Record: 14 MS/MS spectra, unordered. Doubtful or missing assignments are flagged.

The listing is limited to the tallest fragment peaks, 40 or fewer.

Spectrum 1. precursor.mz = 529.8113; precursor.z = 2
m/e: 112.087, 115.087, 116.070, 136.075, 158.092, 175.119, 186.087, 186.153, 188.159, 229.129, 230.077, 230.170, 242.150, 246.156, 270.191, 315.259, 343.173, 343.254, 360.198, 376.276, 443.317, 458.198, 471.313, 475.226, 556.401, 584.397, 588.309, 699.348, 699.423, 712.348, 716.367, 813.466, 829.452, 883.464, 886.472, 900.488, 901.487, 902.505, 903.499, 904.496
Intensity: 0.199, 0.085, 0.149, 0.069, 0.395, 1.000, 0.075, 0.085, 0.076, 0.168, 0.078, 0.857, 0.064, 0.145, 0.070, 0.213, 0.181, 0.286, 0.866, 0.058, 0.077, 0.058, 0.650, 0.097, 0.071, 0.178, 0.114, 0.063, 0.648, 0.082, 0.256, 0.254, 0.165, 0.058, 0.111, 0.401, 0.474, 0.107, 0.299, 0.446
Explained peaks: {"175.119": "y(1)", "246.156": "y(2)", "360.198": "y(3)", "475.226": "y(4)", "588.309": "y(5)", "716.367": "y(6)", "343.254": "b(1)", "471.313": "b(2)", "584.397": "b(3)", "699.423": "b(4)", "813.466": "b(5)", "158.092": "y(1)-NH3", "229.129": "y(2)-NH3", "343.173": "y(3)-NH3", "458.198": "y(4)-NH3", "699.348": "y(6)-NH3", "315.259": "a(1)", "443.317": "a(2)", "556.401": "a(3)", "186.087": "int(NA)", "230.077": "int(DN)", "242.150": "int(QL)", "112.087": "immonium R-NH3", "230.170": "tag ion"}
Best match: (tmt)-LQLDNAR - 0.55; else anything else - 0.45

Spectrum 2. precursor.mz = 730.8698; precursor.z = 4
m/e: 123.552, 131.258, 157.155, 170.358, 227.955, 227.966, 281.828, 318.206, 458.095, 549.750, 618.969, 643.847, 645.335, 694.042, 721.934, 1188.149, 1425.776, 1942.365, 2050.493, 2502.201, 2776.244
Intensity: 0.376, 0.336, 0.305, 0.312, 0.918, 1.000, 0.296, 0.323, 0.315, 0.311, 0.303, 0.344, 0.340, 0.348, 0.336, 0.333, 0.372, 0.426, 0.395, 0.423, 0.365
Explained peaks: no assignments
Best match: unassigned

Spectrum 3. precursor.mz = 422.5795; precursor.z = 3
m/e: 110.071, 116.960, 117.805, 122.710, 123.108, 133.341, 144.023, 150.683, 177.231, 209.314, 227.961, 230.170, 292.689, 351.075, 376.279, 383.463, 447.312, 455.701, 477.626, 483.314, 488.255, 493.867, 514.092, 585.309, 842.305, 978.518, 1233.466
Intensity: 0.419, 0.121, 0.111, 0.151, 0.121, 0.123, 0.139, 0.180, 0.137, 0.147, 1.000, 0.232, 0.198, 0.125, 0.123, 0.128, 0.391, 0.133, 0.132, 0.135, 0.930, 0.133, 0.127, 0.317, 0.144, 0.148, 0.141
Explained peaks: {"376.279": "y(1)", "447.312": "y(2)", "292.689": "y(3)²⁺", "488.255": "b(2)", "585.309": "b(3)", "110.071": "immonium H", "230.170": "tag ion"}
Best match: (tmt)-EEPPHAK(tmt) - 0.80; else anything else - 0.20

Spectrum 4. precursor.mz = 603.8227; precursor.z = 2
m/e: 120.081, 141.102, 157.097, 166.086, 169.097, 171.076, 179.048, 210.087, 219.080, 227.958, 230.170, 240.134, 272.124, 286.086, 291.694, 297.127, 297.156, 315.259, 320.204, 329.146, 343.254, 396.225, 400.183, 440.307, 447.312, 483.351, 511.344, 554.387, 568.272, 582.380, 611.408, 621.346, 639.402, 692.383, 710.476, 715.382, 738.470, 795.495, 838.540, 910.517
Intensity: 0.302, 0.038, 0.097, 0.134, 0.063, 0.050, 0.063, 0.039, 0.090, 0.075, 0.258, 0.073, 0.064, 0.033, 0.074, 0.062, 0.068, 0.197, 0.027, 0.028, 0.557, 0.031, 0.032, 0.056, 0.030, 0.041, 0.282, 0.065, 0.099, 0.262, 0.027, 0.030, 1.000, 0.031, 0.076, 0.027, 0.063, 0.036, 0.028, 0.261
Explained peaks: no assignments
Best match: no peptide assigned

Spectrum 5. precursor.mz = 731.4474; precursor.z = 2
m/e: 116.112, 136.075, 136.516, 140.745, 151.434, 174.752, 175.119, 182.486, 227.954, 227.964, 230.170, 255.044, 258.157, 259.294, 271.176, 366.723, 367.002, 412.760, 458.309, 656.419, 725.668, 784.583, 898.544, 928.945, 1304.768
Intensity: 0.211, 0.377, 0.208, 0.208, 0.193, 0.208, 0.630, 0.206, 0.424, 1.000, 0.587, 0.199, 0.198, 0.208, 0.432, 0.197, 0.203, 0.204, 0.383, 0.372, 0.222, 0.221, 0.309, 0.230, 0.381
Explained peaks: no assignments
Best match: none found

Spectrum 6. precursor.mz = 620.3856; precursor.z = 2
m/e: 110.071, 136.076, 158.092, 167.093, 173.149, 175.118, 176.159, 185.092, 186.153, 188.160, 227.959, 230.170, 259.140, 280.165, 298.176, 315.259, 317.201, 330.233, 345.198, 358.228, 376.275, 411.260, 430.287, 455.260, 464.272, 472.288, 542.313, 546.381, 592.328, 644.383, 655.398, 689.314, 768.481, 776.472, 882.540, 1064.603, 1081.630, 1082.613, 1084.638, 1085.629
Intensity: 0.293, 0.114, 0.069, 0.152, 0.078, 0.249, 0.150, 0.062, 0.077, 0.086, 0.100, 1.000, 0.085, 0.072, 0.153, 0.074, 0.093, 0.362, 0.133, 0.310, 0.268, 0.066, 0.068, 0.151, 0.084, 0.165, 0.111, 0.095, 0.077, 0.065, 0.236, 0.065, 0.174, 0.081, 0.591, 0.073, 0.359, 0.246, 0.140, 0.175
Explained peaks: {"175.118": "y(1)", "472.288": "y(4)", "882.540": "y(8)", "358.228": "b(1)", "542.313": "b(3)", "655.398": "b(4)", "768.481": "b(5)", "158.092": "y(1)-NH3", "259.140": "y(2)-NH3", "455.260": "y(4)-NH3", "330.233": "a(1)", "280.165": "int(PSL-H2O)", "298.176": "int(PSL)", "411.260": "int(PSLL)", "230.170": "tag ion"}
Best match: (tmt)-QPSLLPVTR - 0.80; else anything else - 0.20

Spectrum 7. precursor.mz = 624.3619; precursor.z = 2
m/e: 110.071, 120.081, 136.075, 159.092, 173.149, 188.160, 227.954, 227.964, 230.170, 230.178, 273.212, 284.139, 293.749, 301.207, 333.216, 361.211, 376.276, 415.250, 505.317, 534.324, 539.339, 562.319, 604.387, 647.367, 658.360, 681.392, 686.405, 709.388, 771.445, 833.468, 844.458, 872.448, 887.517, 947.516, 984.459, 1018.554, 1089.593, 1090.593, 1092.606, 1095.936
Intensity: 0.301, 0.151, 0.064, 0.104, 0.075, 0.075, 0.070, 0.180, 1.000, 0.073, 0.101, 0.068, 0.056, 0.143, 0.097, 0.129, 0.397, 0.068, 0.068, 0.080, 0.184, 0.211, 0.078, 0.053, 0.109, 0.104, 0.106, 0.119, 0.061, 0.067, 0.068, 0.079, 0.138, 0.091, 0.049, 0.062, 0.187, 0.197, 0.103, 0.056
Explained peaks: no assignments
Best match: no peptide assigned

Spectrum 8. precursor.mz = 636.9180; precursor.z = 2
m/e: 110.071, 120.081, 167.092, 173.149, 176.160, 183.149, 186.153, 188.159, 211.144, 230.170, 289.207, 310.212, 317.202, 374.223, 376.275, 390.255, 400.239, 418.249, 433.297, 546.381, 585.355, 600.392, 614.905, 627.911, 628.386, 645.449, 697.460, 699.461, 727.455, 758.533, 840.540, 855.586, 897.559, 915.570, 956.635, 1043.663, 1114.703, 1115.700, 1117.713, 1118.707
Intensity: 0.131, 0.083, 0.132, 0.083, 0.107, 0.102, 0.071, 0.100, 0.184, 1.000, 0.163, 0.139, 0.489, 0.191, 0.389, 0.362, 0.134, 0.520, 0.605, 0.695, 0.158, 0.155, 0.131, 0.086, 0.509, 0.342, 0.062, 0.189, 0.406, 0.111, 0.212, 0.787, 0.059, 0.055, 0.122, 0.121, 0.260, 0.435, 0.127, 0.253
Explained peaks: no assignments
Best match: unassigned

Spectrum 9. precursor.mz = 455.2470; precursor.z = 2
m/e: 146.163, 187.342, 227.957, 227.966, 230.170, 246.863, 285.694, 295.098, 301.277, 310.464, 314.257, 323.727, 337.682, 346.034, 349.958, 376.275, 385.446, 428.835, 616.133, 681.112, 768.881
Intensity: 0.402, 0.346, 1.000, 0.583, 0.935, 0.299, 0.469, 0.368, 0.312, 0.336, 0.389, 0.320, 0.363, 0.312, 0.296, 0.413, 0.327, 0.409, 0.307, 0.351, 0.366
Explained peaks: no assignments
Best match: unassigned

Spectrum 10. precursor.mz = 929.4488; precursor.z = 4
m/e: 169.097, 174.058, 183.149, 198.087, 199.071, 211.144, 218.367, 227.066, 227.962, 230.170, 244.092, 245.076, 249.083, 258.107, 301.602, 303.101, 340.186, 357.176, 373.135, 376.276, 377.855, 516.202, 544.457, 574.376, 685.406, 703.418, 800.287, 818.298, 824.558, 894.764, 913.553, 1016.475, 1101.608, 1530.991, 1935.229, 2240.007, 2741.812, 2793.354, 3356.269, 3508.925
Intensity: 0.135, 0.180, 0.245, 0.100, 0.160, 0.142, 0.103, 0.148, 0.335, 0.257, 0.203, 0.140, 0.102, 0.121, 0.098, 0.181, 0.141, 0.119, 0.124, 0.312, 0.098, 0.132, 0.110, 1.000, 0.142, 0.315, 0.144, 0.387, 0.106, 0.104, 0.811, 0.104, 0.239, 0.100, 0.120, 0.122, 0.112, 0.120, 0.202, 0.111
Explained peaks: {"376.276": "y(1)", "574.376": "y(3)", "703.418": "y(4)", "913.553": "y(6)", "174.058": "b(1)", "303.101": "b(2)", "818.298": "b(7)", "685.406": "y(4)-H2O", "800.287": "b(7)-H2O", "169.097": "int(AP)", "183.149": "int(PI-CO)", "211.144": "int(PI)", "227.066": "int(ED-H2O)", "244.092": "int(DQ)", "245.076": "int(ED)", "258.107": "int(QE)", "340.186": "int(PIE)", "357.176": "int(QEV)", "373.135": "int(EDQ)", "230.170": "tag ion"}
Best match: (ac)-MEDQSNAAPAVAAENGGNTAQEVSSTTQPIEPTK(tmt) - 0.60; else anything else - 0.40

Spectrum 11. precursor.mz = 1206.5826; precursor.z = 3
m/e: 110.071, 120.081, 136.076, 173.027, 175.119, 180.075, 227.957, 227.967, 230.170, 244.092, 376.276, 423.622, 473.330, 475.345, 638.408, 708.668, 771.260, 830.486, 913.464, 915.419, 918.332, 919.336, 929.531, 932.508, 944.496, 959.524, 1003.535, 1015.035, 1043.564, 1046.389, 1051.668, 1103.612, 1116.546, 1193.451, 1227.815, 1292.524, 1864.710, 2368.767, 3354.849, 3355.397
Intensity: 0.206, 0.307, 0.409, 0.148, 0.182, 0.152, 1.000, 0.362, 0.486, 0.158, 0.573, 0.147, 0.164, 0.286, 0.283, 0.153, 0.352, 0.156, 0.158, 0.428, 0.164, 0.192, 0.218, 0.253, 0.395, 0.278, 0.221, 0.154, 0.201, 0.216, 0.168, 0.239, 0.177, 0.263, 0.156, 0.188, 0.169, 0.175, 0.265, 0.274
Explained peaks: {"376.276": "y(1)", "475.345": "y(2)", "638.408": "y(3)", "929.531": "y(5)", "771.260": "b(6)", "918.332": "b(7)", "1046.389": "b(8)", "1193.451": "b(9)", "1292.524": "b(10)", "110.071": "immonium H", "120.081": "immonium F", "136.076": "immonium Y", "230.170": "tag ion"}
Best match: (ac)-MEESHDFQFVLPLNASDLINSSGDQYYVK(tmt) - 0.90
Theoretical neutral mass: 3616.7235 Da
Intensity explained: 38%
Taxon: Drosophila melanogaster

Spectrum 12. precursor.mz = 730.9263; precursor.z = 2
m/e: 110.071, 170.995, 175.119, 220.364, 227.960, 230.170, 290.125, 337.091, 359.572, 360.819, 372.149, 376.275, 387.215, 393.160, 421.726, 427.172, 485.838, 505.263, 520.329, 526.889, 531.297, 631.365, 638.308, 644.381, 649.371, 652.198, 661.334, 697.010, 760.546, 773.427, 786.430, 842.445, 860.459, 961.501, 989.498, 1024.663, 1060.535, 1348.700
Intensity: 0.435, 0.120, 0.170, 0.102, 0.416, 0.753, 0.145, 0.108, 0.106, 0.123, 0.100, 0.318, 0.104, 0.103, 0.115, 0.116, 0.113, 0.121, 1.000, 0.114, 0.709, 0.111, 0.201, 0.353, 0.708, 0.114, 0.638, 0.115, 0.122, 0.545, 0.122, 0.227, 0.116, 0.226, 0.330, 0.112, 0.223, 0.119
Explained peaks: no assignments
Best match: not identified

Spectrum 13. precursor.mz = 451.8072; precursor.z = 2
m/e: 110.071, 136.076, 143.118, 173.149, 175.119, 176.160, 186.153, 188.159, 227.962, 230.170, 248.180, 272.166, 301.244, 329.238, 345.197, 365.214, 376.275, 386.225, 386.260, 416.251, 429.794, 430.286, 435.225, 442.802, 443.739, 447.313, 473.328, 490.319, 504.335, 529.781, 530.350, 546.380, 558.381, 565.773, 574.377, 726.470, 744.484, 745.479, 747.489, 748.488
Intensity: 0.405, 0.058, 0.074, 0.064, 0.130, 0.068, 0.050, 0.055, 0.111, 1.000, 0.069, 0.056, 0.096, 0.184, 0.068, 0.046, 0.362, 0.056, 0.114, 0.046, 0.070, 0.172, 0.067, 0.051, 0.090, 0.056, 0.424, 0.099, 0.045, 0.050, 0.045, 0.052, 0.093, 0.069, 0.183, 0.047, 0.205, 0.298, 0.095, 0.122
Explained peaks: no assignments
Best match: unidentified

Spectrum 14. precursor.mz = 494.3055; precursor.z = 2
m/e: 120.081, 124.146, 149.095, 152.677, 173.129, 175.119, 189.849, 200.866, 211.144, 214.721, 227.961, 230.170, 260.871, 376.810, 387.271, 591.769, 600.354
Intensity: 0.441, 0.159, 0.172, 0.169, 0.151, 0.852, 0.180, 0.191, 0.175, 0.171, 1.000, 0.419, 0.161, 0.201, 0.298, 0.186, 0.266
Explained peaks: no assignments
Best match: unknown

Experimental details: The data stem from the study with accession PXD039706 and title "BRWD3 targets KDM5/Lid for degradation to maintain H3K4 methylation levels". Organism: Drosophila melanogaster. The sample: material: embryos; time: 18-24 h after egg laying; extract: anti-HA immunoprecipitation; mixed conditions: BRWD3-HA IP and Oregon-R control IP, 3 replicates each. For digestion, trypsin was used. Tandem mass spectra were obtained on Orbitrap Fusion by means of HCD fragmentation.